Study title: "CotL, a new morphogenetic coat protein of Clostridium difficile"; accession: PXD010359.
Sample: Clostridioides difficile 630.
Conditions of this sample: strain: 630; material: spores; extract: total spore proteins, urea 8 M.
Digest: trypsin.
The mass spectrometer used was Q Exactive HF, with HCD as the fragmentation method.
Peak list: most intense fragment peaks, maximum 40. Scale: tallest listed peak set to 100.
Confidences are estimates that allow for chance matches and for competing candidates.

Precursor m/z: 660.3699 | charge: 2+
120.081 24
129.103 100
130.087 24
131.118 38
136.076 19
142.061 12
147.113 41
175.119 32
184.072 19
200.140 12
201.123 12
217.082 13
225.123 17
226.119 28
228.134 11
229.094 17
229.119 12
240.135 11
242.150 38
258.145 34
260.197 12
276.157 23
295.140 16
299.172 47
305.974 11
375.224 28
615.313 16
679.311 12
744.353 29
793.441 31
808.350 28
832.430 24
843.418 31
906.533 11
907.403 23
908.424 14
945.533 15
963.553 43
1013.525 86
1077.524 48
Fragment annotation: 147.113 [y1 +K] | 276.157 [y2 +E] | 375.224 [y3 +V] | 793.441 [y7] | 906.533 [y8 +I] | 963.553 [y9 +G] | 229.094 [b2 +(+57.02)-GN] | 832.430 [b8] | 129.103 [y1-H2O] | 130.087 [y1-NH3] | 258.145 [y2-H2O] | 120.081 [Imm-F]
Candidate sequences:
1. (+57.02)-GNKGISAFIVEK [fair]
Observed mass: 1318.725 Da